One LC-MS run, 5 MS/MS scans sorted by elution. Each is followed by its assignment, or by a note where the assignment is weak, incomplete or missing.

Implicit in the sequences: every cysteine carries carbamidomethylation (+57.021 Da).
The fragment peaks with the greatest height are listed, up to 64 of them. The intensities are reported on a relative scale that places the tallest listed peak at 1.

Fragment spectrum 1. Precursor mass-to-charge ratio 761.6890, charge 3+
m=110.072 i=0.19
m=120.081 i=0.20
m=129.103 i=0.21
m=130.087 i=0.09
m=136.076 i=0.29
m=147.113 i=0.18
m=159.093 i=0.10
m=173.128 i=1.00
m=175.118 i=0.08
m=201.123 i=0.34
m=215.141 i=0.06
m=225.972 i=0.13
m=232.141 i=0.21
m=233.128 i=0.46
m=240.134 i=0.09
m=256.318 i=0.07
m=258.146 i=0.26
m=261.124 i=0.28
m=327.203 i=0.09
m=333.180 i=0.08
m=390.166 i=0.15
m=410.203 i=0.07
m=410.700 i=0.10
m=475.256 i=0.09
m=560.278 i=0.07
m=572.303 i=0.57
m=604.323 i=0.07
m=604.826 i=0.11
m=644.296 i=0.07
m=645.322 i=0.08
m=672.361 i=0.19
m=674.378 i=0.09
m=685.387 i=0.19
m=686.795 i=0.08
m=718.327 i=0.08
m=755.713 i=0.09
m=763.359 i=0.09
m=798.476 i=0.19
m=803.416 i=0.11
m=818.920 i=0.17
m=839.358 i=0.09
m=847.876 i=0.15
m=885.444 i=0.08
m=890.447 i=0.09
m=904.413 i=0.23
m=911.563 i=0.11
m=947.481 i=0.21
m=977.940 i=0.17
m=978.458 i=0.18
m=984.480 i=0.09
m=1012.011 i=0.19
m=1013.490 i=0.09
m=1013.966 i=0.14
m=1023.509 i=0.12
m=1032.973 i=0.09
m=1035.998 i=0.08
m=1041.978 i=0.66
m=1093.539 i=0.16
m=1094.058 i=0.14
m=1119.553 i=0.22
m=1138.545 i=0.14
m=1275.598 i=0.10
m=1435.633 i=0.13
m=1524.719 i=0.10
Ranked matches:
  TVGAFLCVCHDGYELTLDGR [0.99]
Calculated mass: 2282.0460 Da; Measured neutral mass: 2282.045 Da
Peak annotations:
m=110.072 i=0.19 immonium H
m=120.081 i=0.20 immonium F
m=129.103 i=0.21 n/a
m=130.087 i=0.09 n/a
m=136.076 i=0.29 immonium Y
m=147.113 i=0.18 n/a
m=159.093 i=0.10 n/a
m=173.128 i=1.00 a2
m=175.118 i=0.08 y1
m=201.123 i=0.34 b2
m=215.141 i=0.06 int(LT)
m=225.972 i=0.13 n/a
m=232.141 i=0.21 y2
m=233.128 i=0.46 n/a
m=240.134 i=0.09 b3-H2O
m=256.318 i=0.07 n/a
m=258.146 i=0.26 b3
m=261.124 i=0.28 n/a
m=327.203 i=0.09 n/a
m=333.180 i=0.08 n/a
m=390.166 i=0.15 n/a
m=410.203 i=0.07 n/a
m=410.700 i=0.10 n/a
m=475.256 i=0.09 n/a
m=560.278 i=0.07 n/a
m=572.303 i=0.57 n/a
m=604.323 i=0.07 n/a
m=604.826 i=0.11 n/a
m=644.296 i=0.07 n/a
m=645.322 i=0.08 n/a
m=672.361 i=0.19 n/a
m=674.378 i=0.09 y6
m=685.387 i=0.19 n/a
m=686.795 i=0.08 n/a
m=718.327 i=0.08 y12++
m=755.713 i=0.09 n/a
m=763.359 i=0.09 n/a
m=798.476 i=0.19 n/a
m=803.416 i=0.11 y7
m=818.920 i=0.17 n/a
m=839.358 i=0.09 y14-NH3++
m=847.876 i=0.15 y14++
m=885.444 i=0.08 n/a
m=890.447 i=0.09 n/a
m=904.413 i=0.23 y15++
m=911.563 i=0.11 n/a
m=947.481 i=0.21 n/a
m=977.940 i=0.17 y16++
m=978.458 i=0.18 n/a
m=984.480 i=0.09 n/a
m=1012.011 i=0.19 n/a
m=1013.490 i=0.09 n/a
m=1013.966 i=0.14 n/a
m=1023.509 i=0.12 y9
m=1032.973 i=0.09 y18-H2O++
m=1035.998 i=0.08 n/a
m=1041.978 i=0.66 y18++
m=1093.539 i=0.16 n/a
m=1094.058 i=0.14 n/a
m=1119.553 i=0.22 n/a
m=1138.545 i=0.14 y10
m=1275.598 i=0.10 y11
m=1435.633 i=0.13 y12
m=1524.719 i=0.10 n/a

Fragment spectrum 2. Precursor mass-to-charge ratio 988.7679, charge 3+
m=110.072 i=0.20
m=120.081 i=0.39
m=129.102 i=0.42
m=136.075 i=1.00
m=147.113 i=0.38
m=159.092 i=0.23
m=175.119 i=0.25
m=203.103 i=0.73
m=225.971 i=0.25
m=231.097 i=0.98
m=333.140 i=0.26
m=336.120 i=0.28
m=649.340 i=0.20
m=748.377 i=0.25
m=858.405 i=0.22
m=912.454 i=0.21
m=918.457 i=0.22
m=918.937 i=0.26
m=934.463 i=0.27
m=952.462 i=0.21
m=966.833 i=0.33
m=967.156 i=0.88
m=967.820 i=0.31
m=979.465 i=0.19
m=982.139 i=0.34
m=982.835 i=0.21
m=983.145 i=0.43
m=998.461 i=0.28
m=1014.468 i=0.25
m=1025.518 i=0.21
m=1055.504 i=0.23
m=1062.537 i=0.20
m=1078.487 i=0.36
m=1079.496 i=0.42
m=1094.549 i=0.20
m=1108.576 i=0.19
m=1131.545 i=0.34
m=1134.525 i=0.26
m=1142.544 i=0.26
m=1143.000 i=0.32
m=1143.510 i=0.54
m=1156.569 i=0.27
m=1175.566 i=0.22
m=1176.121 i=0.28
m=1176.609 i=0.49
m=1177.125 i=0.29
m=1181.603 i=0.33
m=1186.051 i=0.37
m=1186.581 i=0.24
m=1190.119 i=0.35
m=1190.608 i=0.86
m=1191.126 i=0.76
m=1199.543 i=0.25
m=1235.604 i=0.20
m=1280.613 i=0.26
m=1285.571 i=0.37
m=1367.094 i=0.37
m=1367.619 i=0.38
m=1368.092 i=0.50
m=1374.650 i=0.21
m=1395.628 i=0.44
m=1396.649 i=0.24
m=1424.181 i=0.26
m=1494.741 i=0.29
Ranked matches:
  TEYGDLECCIEVVDSMQDAVDHIHK isolated at M+1 [0.99]
Calculated mass: 2962.2783 Da; Measured neutral mass: 2963.282 Da (M+1 peak)
Peak annotations:
m=110.072 i=0.20 immonium H
m=120.081 i=0.39 n/a
m=129.102 i=0.42 y1-H2O
m=136.075 i=1.00 immonium Y
m=147.113 i=0.38 y1
m=159.092 i=0.23 n/a
m=175.119 i=0.25 n/a
m=203.103 i=0.73 a2
m=225.971 i=0.25 n/a
m=231.097 i=0.98 b2
m=333.140 i=0.26 n/a
m=336.120 i=0.28 int(YGD)
m=649.340 i=0.20 y5
m=748.377 i=0.25 n/a
m=858.405 i=0.22 n/a
m=912.454 i=0.21 n/a
m=918.457 i=0.22 y16++
m=918.937 i=0.26 n/a
m=934.463 i=0.27 y8
m=952.462 i=0.21 n/a
m=966.833 i=0.33 n/a
m=967.156 i=0.88 n/a
m=967.820 i=0.31 n/a
m=979.465 i=0.19 n/a
m=982.139 i=0.34 n/a
m=982.835 i=0.21 n/a
m=983.145 i=0.43 n/a
m=998.461 i=0.28 y17++
m=1014.468 i=0.25 n/a
m=1025.518 i=0.21 n/a
m=1055.504 i=0.23 n/a
m=1062.537 i=0.20 y9
m=1078.487 i=0.36 y18++
m=1079.496 i=0.42 n/a
m=1094.549 i=0.20 n/a
m=1108.576 i=0.19 n/a
m=1131.545 i=0.34 n/a
m=1134.525 i=0.26 n/a
m=1142.544 i=0.26 n/a
m=1143.000 i=0.32 y19++
m=1143.510 i=0.54 y19++ 13C
m=1156.569 i=0.27 n/a
m=1175.566 i=0.22 y10-H2O
m=1176.121 i=0.28 n/a
m=1176.609 i=0.49 n/a
m=1177.125 i=0.29 n/a
m=1181.603 i=0.33 n/a
m=1186.051 i=0.37 n/a
m=1186.581 i=0.24 n/a
m=1190.119 i=0.35 n/a
m=1190.608 i=0.86 n/a
m=1191.126 i=0.76 n/a
m=1199.543 i=0.25 y20++
m=1235.604 i=0.20 n/a
m=1280.613 i=0.26 y11
m=1285.571 i=0.37 y22++
m=1367.094 i=0.37 y23++
m=1367.619 i=0.38 n/a
m=1368.092 i=0.50 n/a
m=1374.650 i=0.21 n/a
m=1395.628 i=0.44 y12
m=1396.649 i=0.24 n/a
m=1424.181 i=0.26 n/a
m=1494.741 i=0.29 n/a

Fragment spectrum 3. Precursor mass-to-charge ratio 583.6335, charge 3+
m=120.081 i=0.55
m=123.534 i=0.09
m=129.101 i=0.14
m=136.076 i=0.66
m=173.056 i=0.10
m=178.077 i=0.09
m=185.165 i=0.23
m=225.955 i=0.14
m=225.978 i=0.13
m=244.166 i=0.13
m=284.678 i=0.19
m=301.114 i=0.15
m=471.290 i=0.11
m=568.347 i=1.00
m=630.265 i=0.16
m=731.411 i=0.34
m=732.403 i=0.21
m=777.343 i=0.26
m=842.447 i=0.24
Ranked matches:
  N(+0.98)GAGLTDFIQYPPVQK [0.90]
Calculated mass: 1747.8781 Da; Measured neutral mass: 1747.879 Da
Peak annotations:
m=120.081 i=0.55 immonium F
m=123.534 i=0.09 n/a
m=129.101 i=0.14 y1-H2O
m=136.076 i=0.66 immonium Y
m=173.056 i=0.10 b2
m=178.077 i=0.09 n/a
m=185.165 i=0.23 n/a
m=225.955 i=0.14 n/a
m=225.978 i=0.13 n/a
m=244.166 i=0.13 n/a
m=284.678 i=0.19 y5++
m=301.114 i=0.15 b4
m=471.290 i=0.11 y4
m=568.347 i=1.00 y5
m=630.265 i=0.16 n/a
m=731.411 i=0.34 y6
m=732.403 i=0.21 n/a
m=777.343 i=0.26 b8
m=842.447 i=0.24 y7-NH3

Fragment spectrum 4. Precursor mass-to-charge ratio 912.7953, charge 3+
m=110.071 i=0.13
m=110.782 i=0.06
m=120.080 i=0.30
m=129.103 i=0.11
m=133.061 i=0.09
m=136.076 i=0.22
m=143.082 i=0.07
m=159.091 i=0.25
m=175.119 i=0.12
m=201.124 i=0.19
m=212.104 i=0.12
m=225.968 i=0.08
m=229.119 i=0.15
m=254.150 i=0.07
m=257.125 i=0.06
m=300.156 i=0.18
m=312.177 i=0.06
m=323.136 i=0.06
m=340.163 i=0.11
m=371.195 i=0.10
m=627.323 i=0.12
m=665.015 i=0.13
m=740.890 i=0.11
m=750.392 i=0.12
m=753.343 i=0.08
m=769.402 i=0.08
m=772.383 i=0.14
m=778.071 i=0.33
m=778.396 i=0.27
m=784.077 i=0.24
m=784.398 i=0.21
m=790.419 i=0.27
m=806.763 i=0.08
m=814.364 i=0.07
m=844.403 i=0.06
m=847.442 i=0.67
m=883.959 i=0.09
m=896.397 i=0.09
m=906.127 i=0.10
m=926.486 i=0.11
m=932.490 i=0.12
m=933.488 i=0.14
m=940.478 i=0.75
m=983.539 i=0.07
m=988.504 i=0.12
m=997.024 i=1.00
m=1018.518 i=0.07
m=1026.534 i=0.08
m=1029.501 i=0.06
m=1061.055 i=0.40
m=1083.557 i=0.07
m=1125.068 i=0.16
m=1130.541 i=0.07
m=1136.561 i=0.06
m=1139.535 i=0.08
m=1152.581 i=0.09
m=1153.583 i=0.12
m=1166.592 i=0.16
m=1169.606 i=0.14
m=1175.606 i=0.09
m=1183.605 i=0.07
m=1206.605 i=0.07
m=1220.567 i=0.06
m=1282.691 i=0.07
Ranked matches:
  DLAAAQNWVGAQEVLSSQDDLLVHR isolated at M+1 [0.60]
  DLAAAQ(+0.98)NWVGAQEVLSSQDDLLVHR [0.20]
  DLAAAQN(+0.98)WVGAQEVLSSQDDLLVHR [0.05]
Either deamidation, or the instrument picked a heavier isotope.
Measured neutral mass: 2735.364 Da (M+1 peak)
Peak annotations (best match):
m=110.071 i=0.13 immonium H
m=110.782 i=0.06 n/a
m=120.080 i=0.30 n/a
m=129.103 i=0.11 n/a
m=133.061 i=0.09 n/a
m=136.076 i=0.22 n/a
m=143.082 i=0.07 n/a
m=159.091 i=0.25 immonium W
m=175.119 i=0.12 y1
m=201.124 i=0.19 a2
m=212.104 i=0.12 n/a
m=225.968 i=0.08 n/a
m=229.119 i=0.15 b2
m=254.150 i=0.07 n/a
m=257.125 i=0.06 n/a
m=300.156 i=0.18 b3
m=312.177 i=0.06 y2
m=323.136 i=0.06 n/a
m=340.163 i=0.11 n/a
m=371.195 i=0.10 b4
m=627.323 i=0.12 n/a
m=665.015 i=0.13 n/a
m=740.890 i=0.11 n/a
m=750.392 i=0.12 n/a
m=753.343 i=0.08 n/a
m=769.402 i=0.08 n/a
m=772.383 i=0.14 n/a
m=778.071 i=0.33 n/a
m=778.396 i=0.27 n/a
m=784.077 i=0.24 n/a
m=784.398 i=0.21 n/a
m=790.419 i=0.27 n/a
m=806.763 i=0.08 n/a
m=814.364 i=0.07 n/a
m=844.403 i=0.06 n/a
m=847.442 i=0.67 n/a
m=883.959 i=0.09 y16++
m=896.397 i=0.09 n/a
m=906.127 i=0.10 n/a
m=926.486 i=0.11 n/a
m=932.490 i=0.12 n/a
m=933.488 i=0.14 y17++
m=940.478 i=0.75 n/a
m=983.539 i=0.07 n/a
m=988.504 i=0.12 n/a
m=997.024 i=1.00 n/a
m=1018.518 i=0.07 n/a
m=1026.534 i=0.08 y18++
m=1029.501 i=0.06 n/a
m=1061.055 i=0.40 n/a
m=1083.557 i=0.07 y19++
m=1125.068 i=0.16 n/a
m=1130.541 i=0.07 n/a
m=1136.561 i=0.06 n/a
m=1139.535 i=0.08 n/a
m=1152.581 i=0.09 y10-NH3
m=1153.583 i=0.12 y10-NH3 13C
m=1166.592 i=0.16 n/a
m=1169.606 i=0.14 y10
m=1175.606 i=0.09 n/a
m=1183.605 i=0.07 n/a
m=1206.605 i=0.07 n/a
m=1220.567 i=0.06 n/a
m=1282.691 i=0.07 y11

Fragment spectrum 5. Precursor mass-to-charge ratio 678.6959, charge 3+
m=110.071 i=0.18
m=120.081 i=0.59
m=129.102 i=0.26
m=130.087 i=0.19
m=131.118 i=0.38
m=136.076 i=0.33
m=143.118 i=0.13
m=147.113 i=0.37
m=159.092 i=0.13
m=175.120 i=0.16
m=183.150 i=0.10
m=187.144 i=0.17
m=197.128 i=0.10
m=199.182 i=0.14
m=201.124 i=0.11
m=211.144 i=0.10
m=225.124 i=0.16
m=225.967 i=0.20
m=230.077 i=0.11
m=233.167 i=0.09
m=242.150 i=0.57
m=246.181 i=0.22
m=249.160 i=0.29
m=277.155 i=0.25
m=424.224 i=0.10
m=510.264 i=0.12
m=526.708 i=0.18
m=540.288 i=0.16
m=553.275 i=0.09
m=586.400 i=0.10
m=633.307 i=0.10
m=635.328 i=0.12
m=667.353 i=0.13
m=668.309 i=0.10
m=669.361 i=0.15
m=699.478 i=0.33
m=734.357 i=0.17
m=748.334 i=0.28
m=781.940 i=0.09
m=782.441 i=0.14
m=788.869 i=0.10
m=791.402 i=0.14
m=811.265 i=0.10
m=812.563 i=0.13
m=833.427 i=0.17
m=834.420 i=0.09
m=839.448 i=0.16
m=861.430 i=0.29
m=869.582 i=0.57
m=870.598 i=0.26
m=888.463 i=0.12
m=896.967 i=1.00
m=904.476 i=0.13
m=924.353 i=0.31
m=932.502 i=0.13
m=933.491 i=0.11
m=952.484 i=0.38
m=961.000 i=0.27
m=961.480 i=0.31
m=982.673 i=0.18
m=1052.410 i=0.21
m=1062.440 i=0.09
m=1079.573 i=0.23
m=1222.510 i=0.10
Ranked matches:
  LQDDCQAAQLGILQLVVK plus a sodium ion in place of a proton (+21.982 Da), site not determined [0.90]
Measured neutral mass: 2033.066 Da
Peak annotations:
m=110.071 i=0.18 n/a
m=120.081 i=0.59 n/a
m=129.102 i=0.26 y1-H2O
m=130.087 i=0.19 y1-NH3
m=131.118 i=0.38 n/a
m=136.076 i=0.33 n/a
m=143.118 i=0.13 n/a
m=147.113 i=0.37 y1
m=159.092 i=0.13 n/a
m=175.120 i=0.16 n/a
m=183.150 i=0.10 n/a
m=187.144 i=0.17 n/a
m=197.128 i=0.10 n/a
m=199.182 i=0.14 n/a
m=201.124 i=0.11 n/a
m=211.144 i=0.10 n/a
m=225.124 i=0.16 b2-NH3
m=225.967 i=0.20 n/a
m=230.077 i=0.11 n/a
m=233.167 i=0.09 n/a
m=242.150 i=0.57 b2
m=246.181 i=0.22 y2
m=249.160 i=0.29 n/a
m=277.155 i=0.25 n/a
m=424.224 i=0.10 n/a
m=510.264 i=0.12 n/a
m=526.708 i=0.18 n/a
m=540.288 i=0.16 n/a
m=553.275 i=0.09 n/a
m=586.400 i=0.10 y5
m=633.307 i=0.10 n/a
m=635.328 i=0.12 n/a
m=667.353 i=0.13 n/a
m=668.309 i=0.10 n/a
m=669.361 i=0.15 n/a
m=699.478 i=0.33 y6
m=734.357 i=0.17 n/a
m=748.334 i=0.28 n/a
m=781.940 i=0.09 n/a
m=782.441 i=0.14 n/a
m=788.869 i=0.10 n/a
m=791.402 i=0.14 n/a
m=811.265 i=0.10 n/a
m=812.563 i=0.13 y7
m=833.427 i=0.17 n/a
m=834.420 i=0.09 n/a
m=839.448 i=0.16 y15++
m=861.430 i=0.29 n/a
m=869.582 i=0.57 y8
m=870.598 i=0.26 n/a
m=888.463 i=0.12 y16-NH3++
m=896.967 i=1.00 y16++
m=904.476 i=0.13 n/a
m=924.353 i=0.31 b8
m=932.502 i=0.13 n/a
m=933.491 i=0.11 n/a
m=952.484 i=0.38 y17-NH3++
m=961.000 i=0.27 y17++
m=961.480 i=0.31 n/a
m=982.673 i=0.18 y9
m=1052.410 i=0.21 b9
m=1062.440 i=0.09 n/a
m=1079.573 i=0.23 n/a
m=1222.510 i=0.10 b11

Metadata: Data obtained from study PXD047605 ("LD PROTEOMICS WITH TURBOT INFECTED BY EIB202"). The sample is from Scophthalmus maximus. Sample conditions: material: liver lipid droplets; time: 48 hours post-injection; treatment: PBS injection (control). Digestion of the proteins employed trypsin. The mass spectrometer used was Q Exactive HF, with HCD as the fragmentation method.